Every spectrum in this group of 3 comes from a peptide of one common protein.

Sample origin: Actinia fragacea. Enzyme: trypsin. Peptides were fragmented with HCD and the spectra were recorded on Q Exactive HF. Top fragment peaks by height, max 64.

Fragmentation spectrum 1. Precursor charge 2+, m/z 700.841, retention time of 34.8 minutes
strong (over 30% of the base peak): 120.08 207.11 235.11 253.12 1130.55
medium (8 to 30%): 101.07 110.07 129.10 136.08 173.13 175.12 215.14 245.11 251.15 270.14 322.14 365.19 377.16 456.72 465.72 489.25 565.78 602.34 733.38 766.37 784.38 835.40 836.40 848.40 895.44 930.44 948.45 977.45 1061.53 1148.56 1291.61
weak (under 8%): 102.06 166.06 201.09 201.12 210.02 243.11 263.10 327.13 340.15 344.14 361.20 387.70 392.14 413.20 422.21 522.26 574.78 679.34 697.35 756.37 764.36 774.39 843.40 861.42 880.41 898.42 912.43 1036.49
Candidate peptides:
- IHNPPGGTSSLSFS - 0.99
Ions assigned: H immonium = 110.07, F immonium = 120.08, internal SL-CO = 173.13, internal SL = 201.12, y2-H2O = 235.11, b2 = 251.15, y2 = 253.12, y3-H2O = 322.14, y3 = 340.15, b3 = 365.19, b8++ = 387.70, b9-H2O++ = 422.21, b10-H2O++ = 465.72, b12-H2O++ = 565.78, b12++ = 574.78, b8-H2O = 756.37, b8 = 774.39, b9-H2O = 843.40, b9 = 861.42, b10-H2O = 930.44, b10 = 948.45, y11 = 1036.49, b11 = 1061.53, b12-H2O = 1130.55, b12 = 1148.56

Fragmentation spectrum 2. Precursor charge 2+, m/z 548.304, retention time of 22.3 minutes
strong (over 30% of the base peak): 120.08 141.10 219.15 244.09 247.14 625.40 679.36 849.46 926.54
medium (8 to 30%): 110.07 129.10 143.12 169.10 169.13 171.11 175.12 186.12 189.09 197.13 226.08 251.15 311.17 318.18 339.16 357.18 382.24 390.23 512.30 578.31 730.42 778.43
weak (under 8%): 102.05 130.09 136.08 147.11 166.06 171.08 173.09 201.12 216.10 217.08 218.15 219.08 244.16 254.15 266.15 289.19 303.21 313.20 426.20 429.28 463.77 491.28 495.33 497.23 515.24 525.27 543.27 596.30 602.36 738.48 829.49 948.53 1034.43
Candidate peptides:
- FVAVTSTTAAK - 0.99
Ions assigned: F immonium = 120.08, y1-H2O = 129.10, y1-NH3 = 130.09, internal VA-CO = 143.12, y1 = 147.11, internal TS-H2O = 171.08, internal VA = 171.11, internal TA = 173.09, internal TS = 189.09, y2-NH3 = 201.12, y2 = 218.15, a2 = 219.15, b2 = 247.14, y3 = 289.19, b3 = 318.18, y4 = 390.23, y5 = 491.28, y6 = 578.31, y7 = 679.36, y8 = 778.43, y9 = 849.46, y10 = 948.53

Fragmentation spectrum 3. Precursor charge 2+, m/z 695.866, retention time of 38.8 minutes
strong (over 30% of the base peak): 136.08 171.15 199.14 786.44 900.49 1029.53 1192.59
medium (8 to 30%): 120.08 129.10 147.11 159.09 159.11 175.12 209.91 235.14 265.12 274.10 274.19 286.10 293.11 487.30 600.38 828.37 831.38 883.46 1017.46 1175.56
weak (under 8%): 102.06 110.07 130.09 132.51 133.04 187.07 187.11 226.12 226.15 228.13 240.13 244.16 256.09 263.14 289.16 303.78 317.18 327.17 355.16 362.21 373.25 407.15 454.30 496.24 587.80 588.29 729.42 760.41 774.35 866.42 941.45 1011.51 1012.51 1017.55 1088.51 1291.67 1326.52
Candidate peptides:
- VVYENGELNVVR - 0.99
Ions assigned: E immonium = 102.06, Y immonium = 136.08, a2 = 171.15, y1 = 175.12, internal GE = 187.07, b2 = 199.14, internal LN = 228.13, internal VY-CO = 235.14, internal VY = 263.14, internal YE-CO = 265.12, y2 = 274.19, internal YE = 293.11, b3 = 362.21, y3 = 373.25, internal YEN = 407.15, y4 = 487.30, y10-H2O++ = 587.80, y10-NH3++ = 588.29, y5 = 600.38, y6 = 729.42, y7 = 786.44, y8-NH3 = 883.46, y8 = 900.49, y9-NH3 = 1012.51, y9 = 1029.53, y10-NH3 = 1175.56, y10 = 1192.59

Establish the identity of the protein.
dihydropyrimidinase (LOC116307765, A0A6P8JAU8, Actinia tenebrosa).

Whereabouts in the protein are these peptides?
FVAVTSTTAAK (374-384), VVYENGELNVVR (446-457), IHNPPGGTSSLSFS (555-568).

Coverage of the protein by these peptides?
Coverage 7% (37/568 residues).